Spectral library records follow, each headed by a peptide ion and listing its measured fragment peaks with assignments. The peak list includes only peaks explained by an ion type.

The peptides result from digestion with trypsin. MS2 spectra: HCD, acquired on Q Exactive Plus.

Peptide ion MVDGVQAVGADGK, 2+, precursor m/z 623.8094
129.102	100 (y1-H2O)
130.086	17 (y1-NH3)
147.113	20 (y1)
186.123	7 (y2-H2O)
187.108	4 (y2-NH3)
203.121	40 (a2)
204.136	9 (y2)
231.117	7 (b2)
319.161	6 (y3)
346.143	3 (b3)
447.221	10 (y5)
546.291	4 (y6)
617.328	6 (y7)
728.355	3 (y8-NH3)
1016.496	3 (y11)
Confidence: secure

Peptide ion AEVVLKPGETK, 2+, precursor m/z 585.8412
129.102	100 (y1-H2O)
130.086	22 (y1-NH3)
147.113	28 (y1)
173.092	25 (a2)
201.087	47 (b2)
230.151	4 (y2-H2O)
248.161	13 (y2)
284.125	5 (internal PGE)
300.156	19 (b3)
371.229	3 (a4)
385.170	2 (internal PGET)
399.223	4 (b4)
412.218	3 (internal KPGE)
513.269	4 (y5-H2O)
531.277	25 (y5)
659.374	7 (y6)
772.458	5 (y7)
871.525	4 (y8)
Confidence: secure

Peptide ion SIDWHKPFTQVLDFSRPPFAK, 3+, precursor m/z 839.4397
120.081	93 (imm. F)
129.102	78 (y1-H2O)
130.086	30 (y1-NH3)
147.113	30 (y1)
159.091	52 (imm. W)
173.128	100 (a2)
183.113	13 (y3++)
200.140	11 (y2-H2O)
201.123	41 (b2)
218.151	6 (y2)
311.173	8 (internal TQV-H2O)
316.151	15 (b3)
329.184	6 (internal TQV)
452.243	6 (internal WHK)
474.235	8 (internal PFTQ)
559.325	17 (y5)
639.286	6 (b5)
802.454	10 (y7)
901.456	7 (b15++)
949.519	18 (y8)
1064.555	16 (y9)
1177.630	17 (y10)
Confidence: secure

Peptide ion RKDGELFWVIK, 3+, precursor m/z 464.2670
120.081	100 (imm. F)
129.102	59 (y1-H2O)
130.086	49 (y1-NH3)
147.113	53 (y1)
159.092	50 (imm. W)
242.186	6 (y2-H2O)
260.197	27 (y2)
285.202	2 (b2)
359.267	10 (y3)
400.230	7 (b3)
433.224	9 (internal FWV)
447.239	4 (internal LFW)
457.251	3 (b4)
545.344	9 (y4)
558.302	4 (a5)
586.294	13 (b5)
671.385	4 (a6)
692.413	7 (y5)
699.377	4 (b6)
818.451	3 (a7)
846.450	4 (b7)
Confidence: secure

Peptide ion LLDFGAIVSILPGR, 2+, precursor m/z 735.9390
120.081	100 (imm. F)
157.109	6 (y1-H2O)
158.093	12 (y1-NH3)
175.119	36 (y1)
199.180	52 (a2)
227.175	23 (b2)
242.149	9 (internal GAI)
276.135	10 (internal FGA)
312.166	15 (y3-NH3)
320.125	9 (internal DFG)
329.192	34 (y3)
342.202	18 (b3)
442.276	8 (y4)
555.363	6 (y5)
642.397	16 (y6)
741.462	18 (y7)
854.549	13 (y8)
925.572	5 (y9)
1129.689	7 (y11)
1244.689	10 (y12)
Confidence: secure